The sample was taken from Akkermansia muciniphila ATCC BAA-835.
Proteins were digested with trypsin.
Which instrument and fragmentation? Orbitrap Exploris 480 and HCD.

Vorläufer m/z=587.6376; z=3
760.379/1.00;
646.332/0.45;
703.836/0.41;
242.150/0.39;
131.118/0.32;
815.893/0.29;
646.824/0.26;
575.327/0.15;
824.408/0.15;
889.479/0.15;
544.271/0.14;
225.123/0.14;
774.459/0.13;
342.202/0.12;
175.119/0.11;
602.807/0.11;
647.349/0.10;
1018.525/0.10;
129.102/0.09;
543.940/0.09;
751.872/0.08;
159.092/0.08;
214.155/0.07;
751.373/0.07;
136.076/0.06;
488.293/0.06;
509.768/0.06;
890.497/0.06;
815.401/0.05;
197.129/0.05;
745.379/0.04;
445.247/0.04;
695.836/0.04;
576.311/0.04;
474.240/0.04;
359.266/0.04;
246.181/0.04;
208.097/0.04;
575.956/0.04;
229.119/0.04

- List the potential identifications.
  LQLDSWEDKASGQKR (prob. 99%)

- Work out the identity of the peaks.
  159.092 → W immonium
175.119 → y1
214.155 → a2
225.123 → b2-NH3
229.119 → int LD
242.150 → b2
445.247 → y8^2
488.293 → y4
509.768 → y9^2
575.327 → y5
602.807 → y10^2
703.836 → y12^2
751.373 → y13-H2O^2
751.872 → y13-NH3^2
760.379 → y13^2
774.459 → y7
815.401 → y14-H2O^2
815.893 → y14-NH3^2
824.408 → y14^2
889.479 → y8
1018.525 → y9

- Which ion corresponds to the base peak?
  It is y13^2 at m/z 760.379: the last 13 residues (LDSWEDKASGQKR), charge 2+.